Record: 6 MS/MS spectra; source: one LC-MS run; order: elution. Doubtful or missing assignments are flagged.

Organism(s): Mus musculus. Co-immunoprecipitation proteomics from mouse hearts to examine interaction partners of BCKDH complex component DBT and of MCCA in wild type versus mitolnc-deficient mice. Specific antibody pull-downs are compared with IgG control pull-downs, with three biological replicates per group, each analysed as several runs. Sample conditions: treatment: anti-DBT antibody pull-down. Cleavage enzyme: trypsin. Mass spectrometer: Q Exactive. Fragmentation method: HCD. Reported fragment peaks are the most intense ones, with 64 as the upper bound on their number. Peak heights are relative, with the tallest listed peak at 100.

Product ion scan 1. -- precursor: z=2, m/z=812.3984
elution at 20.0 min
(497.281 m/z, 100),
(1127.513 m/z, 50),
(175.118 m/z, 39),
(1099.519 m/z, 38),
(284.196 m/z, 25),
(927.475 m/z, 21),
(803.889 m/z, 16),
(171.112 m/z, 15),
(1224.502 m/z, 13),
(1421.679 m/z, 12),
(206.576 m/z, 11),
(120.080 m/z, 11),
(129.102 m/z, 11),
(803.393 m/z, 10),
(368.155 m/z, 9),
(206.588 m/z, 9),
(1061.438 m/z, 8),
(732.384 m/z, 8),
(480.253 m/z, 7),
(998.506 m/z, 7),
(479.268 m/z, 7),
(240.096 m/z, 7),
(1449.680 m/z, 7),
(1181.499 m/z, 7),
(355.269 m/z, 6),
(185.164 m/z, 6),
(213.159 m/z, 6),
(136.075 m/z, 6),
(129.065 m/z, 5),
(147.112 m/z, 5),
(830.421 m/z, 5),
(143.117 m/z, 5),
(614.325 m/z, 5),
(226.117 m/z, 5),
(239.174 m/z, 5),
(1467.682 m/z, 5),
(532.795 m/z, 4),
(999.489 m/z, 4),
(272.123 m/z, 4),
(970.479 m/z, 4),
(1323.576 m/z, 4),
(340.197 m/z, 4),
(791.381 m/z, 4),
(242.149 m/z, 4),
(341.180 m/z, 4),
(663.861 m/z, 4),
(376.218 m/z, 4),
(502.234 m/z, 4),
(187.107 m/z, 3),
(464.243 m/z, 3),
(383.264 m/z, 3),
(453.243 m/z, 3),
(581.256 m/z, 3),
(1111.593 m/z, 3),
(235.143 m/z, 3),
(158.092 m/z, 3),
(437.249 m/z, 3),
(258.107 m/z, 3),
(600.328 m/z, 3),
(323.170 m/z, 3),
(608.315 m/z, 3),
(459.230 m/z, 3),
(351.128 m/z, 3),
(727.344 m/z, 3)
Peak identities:
m/z 129.065: int(GA)
m/z 136.075: Y immonium
m/z 143.117: a2
m/z 158.092: y1-17
m/z 171.112: b2
m/z 175.118: y1
m/z 185.164: int(LV-28)
m/z 213.159: int(LV)
m/z 226.117: int(PGA)
m/z 284.196: b3
m/z 323.170: int(PPGA)
m/z 355.269: a4
m/z 376.218: int(LVY)
m/z 383.264: b4
m/z 480.253: y5-17
m/z 497.281: y5
m/z 727.344: y13(2+)
m/z 803.393: precursor-18(2+)
m/z 803.889: precursor-17(2+)
m/z 1061.438: y10-17
m/z 1099.519: a10
m/z 1127.513: b10
m/z 1224.502: y11-17
m/z 1323.576: y12-17
m/z 1421.679: a14
m/z 1449.680: b14
Proposed peptide: VALVYGQMNEPPGAR plus a sodium ion in place of a proton (+21.982 Da), site not determined
Match confidence: 0.35
Competing matches: another sequence or form - 0.65

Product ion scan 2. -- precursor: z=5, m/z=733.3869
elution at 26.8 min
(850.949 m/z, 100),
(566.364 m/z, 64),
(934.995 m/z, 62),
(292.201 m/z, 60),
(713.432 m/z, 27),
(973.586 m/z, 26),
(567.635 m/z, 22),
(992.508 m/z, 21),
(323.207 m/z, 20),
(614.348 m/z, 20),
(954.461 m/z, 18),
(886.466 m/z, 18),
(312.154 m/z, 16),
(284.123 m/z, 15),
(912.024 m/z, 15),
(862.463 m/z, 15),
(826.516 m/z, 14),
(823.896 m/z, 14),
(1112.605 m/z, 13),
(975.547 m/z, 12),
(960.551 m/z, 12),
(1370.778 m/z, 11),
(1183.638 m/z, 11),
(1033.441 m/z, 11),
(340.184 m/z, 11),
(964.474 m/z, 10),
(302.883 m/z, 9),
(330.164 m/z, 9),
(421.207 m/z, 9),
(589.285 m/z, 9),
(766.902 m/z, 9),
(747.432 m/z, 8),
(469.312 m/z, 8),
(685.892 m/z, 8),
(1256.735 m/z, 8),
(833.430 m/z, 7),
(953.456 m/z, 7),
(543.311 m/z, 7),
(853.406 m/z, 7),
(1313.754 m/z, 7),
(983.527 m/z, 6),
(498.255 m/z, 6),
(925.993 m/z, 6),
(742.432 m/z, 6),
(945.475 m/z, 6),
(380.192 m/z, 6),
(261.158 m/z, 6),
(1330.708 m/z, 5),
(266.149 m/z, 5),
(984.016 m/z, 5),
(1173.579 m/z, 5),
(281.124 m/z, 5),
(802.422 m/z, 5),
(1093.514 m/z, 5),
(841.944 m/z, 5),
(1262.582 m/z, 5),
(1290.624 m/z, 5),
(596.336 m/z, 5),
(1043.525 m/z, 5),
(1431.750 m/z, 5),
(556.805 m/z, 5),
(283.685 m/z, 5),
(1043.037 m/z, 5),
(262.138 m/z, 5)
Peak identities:
m/z 283.685: y5(2+)
m/z 323.207: int(PPK)
m/z 340.184: int(PEL)
m/z 421.207: int(PPPE)
m/z 469.312: y4
m/z 543.311: b5
m/z 566.364: y5
m/z 596.336: b6-18
m/z 614.348: b6
m/z 685.892: y13(2+)
m/z 713.432: y6
m/z 742.432: y14(2+)
m/z 823.896: b15(2+)
m/z 826.516: y7
m/z 912.024: y17(2+)
m/z 960.551: y18(2+)
m/z 973.586: y8
m/z 1256.735: y11
m/z 1313.754: y12
m/z 1370.778: y13
Proposed peptide: VDKTVAPSTC[Carbamidomethyl]SK[Methyl]PTC[Carbamidomethyl]PPPELLGGPSVFIFPPKPK
Match confidence: 0.35
Competing matches: another sequence or form - 0.65

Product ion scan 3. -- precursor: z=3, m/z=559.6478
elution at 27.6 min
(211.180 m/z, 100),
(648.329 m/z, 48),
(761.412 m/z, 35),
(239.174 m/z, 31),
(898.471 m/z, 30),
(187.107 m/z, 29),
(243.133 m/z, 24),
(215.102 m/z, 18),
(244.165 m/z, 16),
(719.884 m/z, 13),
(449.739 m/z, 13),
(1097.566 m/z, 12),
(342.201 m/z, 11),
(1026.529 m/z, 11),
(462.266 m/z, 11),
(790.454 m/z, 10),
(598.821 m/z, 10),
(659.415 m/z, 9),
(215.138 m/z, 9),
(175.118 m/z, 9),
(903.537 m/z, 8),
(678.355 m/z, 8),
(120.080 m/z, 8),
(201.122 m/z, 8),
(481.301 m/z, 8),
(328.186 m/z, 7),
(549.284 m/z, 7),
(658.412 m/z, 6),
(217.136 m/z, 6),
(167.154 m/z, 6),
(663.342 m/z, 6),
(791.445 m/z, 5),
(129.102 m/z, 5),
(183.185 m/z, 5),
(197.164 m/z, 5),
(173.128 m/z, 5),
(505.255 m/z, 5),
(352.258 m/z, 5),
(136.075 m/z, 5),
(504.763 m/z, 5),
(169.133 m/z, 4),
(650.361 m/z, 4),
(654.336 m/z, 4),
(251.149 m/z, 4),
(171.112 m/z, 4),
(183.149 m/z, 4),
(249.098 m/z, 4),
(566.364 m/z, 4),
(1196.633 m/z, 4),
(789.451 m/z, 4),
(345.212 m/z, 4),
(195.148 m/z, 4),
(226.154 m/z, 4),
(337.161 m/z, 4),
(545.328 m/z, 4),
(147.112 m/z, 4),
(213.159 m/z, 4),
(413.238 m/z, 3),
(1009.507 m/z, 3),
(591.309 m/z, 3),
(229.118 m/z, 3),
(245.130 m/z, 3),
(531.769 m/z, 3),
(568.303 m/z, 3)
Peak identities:
m/z 171.112: int(VA)
m/z 173.128: int(TV-28)
m/z 175.118: y1
m/z 201.122: int(TV)
m/z 211.180: a2
m/z 213.159: int(VL)
m/z 215.138: int(LE-28)
m/z 229.118: int(EV)
m/z 239.174: b2
m/z 243.133: int(LE)
m/z 251.149: int(HL)
m/z 337.161: int(AQH)
m/z 342.201: int(VLE)
m/z 352.258: b3
m/z 413.238: int(LEVA)
m/z 449.739: y8(2+)
m/z 462.266: y4
m/z 481.301: b4
m/z 504.763: y9-18(2+)
m/z 505.255: y9-17(2+)
m/z 549.284: y10(2+)
m/z 591.309: y5
m/z 598.821: y11(2+)
m/z 648.329: y6
m/z 654.336: y12-18(2+)
m/z 663.342: y12(2+)
m/z 719.884: y13(2+)
m/z 761.412: y7
m/z 898.471: y8
m/z 1009.507: y9-17
m/z 1026.529: y9
m/z 1097.566: y10
m/z 1196.633: y11
Proposed peptide: [Delta:H(2)C(2)]-LVLEVAQHLGESTVR
Match confidence: 0.80
Competing matches: another sequence or form - 0.20

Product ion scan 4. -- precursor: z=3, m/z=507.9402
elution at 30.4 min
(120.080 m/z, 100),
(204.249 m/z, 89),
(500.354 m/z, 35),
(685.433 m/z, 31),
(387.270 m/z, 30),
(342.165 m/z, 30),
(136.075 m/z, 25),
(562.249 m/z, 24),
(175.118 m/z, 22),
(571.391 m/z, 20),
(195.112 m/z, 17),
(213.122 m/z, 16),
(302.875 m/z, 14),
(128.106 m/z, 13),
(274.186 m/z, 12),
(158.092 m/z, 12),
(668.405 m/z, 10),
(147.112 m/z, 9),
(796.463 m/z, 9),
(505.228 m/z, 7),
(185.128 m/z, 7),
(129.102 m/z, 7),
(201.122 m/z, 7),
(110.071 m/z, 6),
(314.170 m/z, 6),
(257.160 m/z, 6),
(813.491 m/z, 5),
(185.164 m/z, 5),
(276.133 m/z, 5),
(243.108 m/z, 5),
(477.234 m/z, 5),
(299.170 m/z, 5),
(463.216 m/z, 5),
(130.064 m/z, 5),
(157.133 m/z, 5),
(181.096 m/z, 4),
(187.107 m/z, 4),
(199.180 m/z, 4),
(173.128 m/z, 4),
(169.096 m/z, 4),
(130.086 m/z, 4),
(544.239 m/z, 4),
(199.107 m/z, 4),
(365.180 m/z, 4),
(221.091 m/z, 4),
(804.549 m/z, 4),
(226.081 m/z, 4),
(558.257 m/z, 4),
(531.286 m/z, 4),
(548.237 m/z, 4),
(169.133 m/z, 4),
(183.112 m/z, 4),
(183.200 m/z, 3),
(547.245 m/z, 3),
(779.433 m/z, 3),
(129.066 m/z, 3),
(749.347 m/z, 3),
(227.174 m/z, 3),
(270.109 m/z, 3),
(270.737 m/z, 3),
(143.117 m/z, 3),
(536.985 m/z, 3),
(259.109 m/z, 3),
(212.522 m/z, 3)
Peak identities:
m/z 120.080: F immonium
m/z 128.106: a1
m/z 136.075: Y immonium
m/z 158.092: y1-17
m/z 175.118: y1
m/z 185.128: a2
m/z 195.112: b2-18
m/z 199.180: int(IL-28)
m/z 213.122: b2
m/z 221.091: int(YG)
m/z 227.174: int(IL)
m/z 243.108: int(QN)
m/z 257.160: y2-17
m/z 274.186: y2
m/z 276.133: int(FQ)
m/z 299.170: int(NAI)
m/z 314.170: a3
m/z 342.165: b3
m/z 387.270: y3
m/z 477.234: a4
m/z 500.354: y4
m/z 505.228: b4
m/z 544.239: b5-18
m/z 562.249: b5
m/z 571.391: y5
m/z 668.405: y6-17
m/z 685.433: y6
m/z 796.463: y7-17
m/z 813.491: y7
Proposed peptide: [Acetyl]-LGEYGFQNAILVR
Match confidence: 0.45
Competing matches: [Acetyl]-LGEYGFQNALIVR - 0.45
The I/L forms fit the peaks equally well.

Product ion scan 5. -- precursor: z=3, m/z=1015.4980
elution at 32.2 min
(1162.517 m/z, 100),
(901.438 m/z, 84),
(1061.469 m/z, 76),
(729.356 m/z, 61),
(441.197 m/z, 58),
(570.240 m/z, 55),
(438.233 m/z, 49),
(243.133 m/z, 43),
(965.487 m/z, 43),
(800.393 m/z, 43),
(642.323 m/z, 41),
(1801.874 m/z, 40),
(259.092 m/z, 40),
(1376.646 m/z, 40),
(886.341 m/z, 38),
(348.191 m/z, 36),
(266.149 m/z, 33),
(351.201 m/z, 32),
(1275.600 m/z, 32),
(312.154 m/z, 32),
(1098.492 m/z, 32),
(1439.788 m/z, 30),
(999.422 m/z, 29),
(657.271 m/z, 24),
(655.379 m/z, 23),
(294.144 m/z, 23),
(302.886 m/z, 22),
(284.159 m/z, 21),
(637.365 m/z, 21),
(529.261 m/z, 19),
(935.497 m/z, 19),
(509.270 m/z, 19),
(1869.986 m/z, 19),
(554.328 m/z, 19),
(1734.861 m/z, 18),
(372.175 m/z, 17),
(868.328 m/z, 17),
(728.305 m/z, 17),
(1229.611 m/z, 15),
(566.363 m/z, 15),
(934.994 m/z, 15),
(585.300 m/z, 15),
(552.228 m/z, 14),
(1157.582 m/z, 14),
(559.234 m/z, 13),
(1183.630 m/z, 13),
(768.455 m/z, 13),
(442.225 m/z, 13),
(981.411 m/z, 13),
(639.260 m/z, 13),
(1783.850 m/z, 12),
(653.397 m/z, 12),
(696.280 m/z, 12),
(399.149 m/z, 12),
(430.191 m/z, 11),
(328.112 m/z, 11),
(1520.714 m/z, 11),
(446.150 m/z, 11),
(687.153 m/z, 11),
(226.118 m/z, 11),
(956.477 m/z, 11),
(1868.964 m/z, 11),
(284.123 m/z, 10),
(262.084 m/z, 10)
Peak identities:
m/z 294.144: y2
m/z 1061.469: b9
m/z 1229.611: y21(2+)
Proposed peptide: VQEDLEAEFQSLTSVLEELKESMLM[Oxidation]K with an M+2 precursor
Match confidence: 0.25
Competing matches: VQEDLEAEFQSLTSVLEELKESM[Oxidation]LMK with an M+2 precursor - 0.05; another sequence or form - 0.70
Same sequence; the site is what is uncertain.

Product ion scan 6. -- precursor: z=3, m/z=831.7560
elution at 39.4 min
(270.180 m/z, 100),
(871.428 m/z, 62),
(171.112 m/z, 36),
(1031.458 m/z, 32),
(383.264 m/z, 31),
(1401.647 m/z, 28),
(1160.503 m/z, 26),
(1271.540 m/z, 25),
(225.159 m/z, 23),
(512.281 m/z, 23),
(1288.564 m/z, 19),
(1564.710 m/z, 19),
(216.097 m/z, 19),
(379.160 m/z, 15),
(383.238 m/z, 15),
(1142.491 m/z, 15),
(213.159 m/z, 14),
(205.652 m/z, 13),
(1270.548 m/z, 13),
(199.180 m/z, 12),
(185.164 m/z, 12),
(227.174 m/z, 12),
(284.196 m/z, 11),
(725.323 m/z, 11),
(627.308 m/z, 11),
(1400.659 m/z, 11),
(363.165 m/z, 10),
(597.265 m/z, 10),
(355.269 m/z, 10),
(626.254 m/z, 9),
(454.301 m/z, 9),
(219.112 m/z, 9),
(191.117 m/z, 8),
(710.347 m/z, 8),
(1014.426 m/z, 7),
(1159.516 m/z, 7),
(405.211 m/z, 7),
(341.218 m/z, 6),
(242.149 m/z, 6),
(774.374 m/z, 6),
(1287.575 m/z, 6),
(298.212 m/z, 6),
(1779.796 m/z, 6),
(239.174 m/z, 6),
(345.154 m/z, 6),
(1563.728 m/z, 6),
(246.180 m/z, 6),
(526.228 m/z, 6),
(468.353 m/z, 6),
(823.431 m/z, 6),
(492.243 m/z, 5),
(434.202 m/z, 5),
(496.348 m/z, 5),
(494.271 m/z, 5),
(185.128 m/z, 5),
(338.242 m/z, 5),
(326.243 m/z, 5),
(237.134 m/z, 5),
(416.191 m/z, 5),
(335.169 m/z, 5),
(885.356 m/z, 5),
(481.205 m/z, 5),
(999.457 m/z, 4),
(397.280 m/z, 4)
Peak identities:
m/z 171.112: b2
m/z 185.128: int(IA)
m/z 185.164: int(LV-28)
m/z 191.117: int(AF-28)
m/z 199.180: int(LI-28)
m/z 213.159: int(LV)
m/z 216.097: int(SQ)
m/z 219.112: int(AF)
m/z 227.174: int(LI)
m/z 237.134: int(HV)
m/z 242.149: int(LQ)
m/z 246.180: y2
m/z 270.180: b3
m/z 298.212: int(LIA)
m/z 326.243: int(LVL)
m/z 345.154: int(FSQ-18)
m/z 355.269: a4
m/z 363.165: int(FSQ)
m/z 379.160: int(SQY)
m/z 383.238: y3
m/z 383.264: b4
m/z 397.280: int(VLIA)
m/z 405.211: int(QYL)
m/z 434.202: int(AFSQ)
m/z 468.353: a5
m/z 481.205: int(DEHV)
m/z 492.243: int(SQYL)
m/z 494.271: y4-18
m/z 496.348: b5
m/z 512.281: y4
m/z 526.228: int(FSQY)
m/z 626.254: int(PFDEH)
m/z 627.308: y5
m/z 725.323: int(PFDEHV)
m/z 774.374: y6
m/z 871.428: y7
m/z 999.457: y16(2+)
m/z 1014.426: y8-17
m/z 1031.458: y8
m/z 1142.491: y9-18
m/z 1160.503: y9
m/z 1270.548: y10-18
m/z 1271.540: y10-17
m/z 1288.564: y10
m/z 1401.647: y11
m/z 1564.710: y12
m/z 1779.796: y14
Proposed peptide: GLVLIAFSQYLQQ[Deamidated]C[Carbamidomethyl]PFDEHVK
Match confidence: 0.60
Competing matches: GLVLIAFSQYLQ[Deamidated]QC[Carbamidomethyl]PFDEHVK - 0.25; GLVLIAFSQ[Deamidated]YLQQC[Carbamidomethyl]PFDEHVK - 0.05
Same sequence; the site is what is uncertain.